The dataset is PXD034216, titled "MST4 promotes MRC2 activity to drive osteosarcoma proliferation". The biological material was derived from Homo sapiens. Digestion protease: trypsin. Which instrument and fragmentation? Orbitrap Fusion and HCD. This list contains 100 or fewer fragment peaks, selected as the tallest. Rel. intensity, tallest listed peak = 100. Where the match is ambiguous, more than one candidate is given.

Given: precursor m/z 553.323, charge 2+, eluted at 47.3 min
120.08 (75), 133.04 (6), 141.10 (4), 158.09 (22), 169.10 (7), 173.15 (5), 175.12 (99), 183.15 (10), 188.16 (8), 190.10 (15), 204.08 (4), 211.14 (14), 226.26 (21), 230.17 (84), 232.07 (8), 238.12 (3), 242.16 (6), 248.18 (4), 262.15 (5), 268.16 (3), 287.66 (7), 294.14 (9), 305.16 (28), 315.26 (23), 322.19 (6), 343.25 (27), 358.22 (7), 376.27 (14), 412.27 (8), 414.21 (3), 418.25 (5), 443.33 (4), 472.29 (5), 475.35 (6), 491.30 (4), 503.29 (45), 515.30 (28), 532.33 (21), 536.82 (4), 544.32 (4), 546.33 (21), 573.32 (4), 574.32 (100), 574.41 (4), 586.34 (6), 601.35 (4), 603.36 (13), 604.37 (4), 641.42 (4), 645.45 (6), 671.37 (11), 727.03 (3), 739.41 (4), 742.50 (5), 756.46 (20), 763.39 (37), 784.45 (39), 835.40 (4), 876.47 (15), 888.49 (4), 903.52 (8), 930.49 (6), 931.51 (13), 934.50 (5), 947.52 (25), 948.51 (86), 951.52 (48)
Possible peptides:
- (tmt)-LC(cam)APLFR (confident)
Calculated mass: 1104.6317 Da | Matched intensity: 67% | Bonds covered: 6 of 6 | Protein match: Sterol O-acyltransferase 1 (SOAT1, P35610) | Protein positions: 344-350 | Protein's organism: Homo sapiens | Residues the ladder does not order: none
Fragment ions: 120.08 F immonium | 133.04 C(cam) immonium | 141.10 int(AP-CO) | 158.09 y1-NH3 | 169.10 int(AP) | 175.12 y1 | 183.15 int(PL-CO) | 204.08 int(C(cam)A-CO) | 211.14 int(PL) | 230.17 whole tag | 232.07 int(C(cam)A) | 305.16 y2-NH3 | 315.26 a1 | 322.19 y2 | 343.25 b1 | 418.25 y3-NH3 | 503.29 b2 | 515.30 y4-NH3 | 532.33 y4 | 544.32 parent-H2O^2 | 546.33 a3 | 574.32 b3 | 586.34 y5-NH3 | 603.36 y5 | 671.37 b4 | 756.46 a5 | 763.39 y6 | 784.45 b5 | 931.51 b6